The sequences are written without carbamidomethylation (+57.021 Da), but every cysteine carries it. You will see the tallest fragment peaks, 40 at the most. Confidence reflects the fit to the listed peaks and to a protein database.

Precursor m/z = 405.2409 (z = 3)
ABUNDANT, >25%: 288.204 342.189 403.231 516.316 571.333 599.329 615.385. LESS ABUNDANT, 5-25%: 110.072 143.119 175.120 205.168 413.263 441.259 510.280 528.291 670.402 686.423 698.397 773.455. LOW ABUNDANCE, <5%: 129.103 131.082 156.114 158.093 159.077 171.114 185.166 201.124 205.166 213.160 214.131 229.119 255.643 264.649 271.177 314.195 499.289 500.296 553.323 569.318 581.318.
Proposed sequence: RGQVSAVLDIR 0.99
Mods: none
Monoisotopic mass: 1212.6939 Da
Mass error: +5.8 ppm
Matched intensity: 95%
Cleavages seen: 9 of 10
Protein: Zinc finger and BTB domain-containing protein 37 (ZBTB37, Q5TC79)
Neutral mass: 1212.701 Da
Ions assigned:
y2	288.204
b6	599.329
y4	516.316
y3	403.231
b3	342.189
a6	571.333
y5	615.385
y6	686.423
b5-H2O	510.280
b7	698.397
b4	441.259
y1	175.120
b5	528.291
a4	413.263
a7	670.402
internal AV-CO	143.119
y7	773.455
internal VL-CO	185.166
internal AV	171.114
b5-H2O++	255.643
b6-H2O	581.318
a3	314.195
a5	500.296
y2-NH3	271.177
y1-NH3	158.093
b2	214.131
internal SA-CO	131.082
internal SA	159.077
internal LD	229.119
internal LD-CO	201.124
b5++	264.649
y4-NH3	499.289
internal VL	213.160

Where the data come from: Taxon: Homo sapiens. Protease used: trypsin. Fragmentation was carried out by HCD.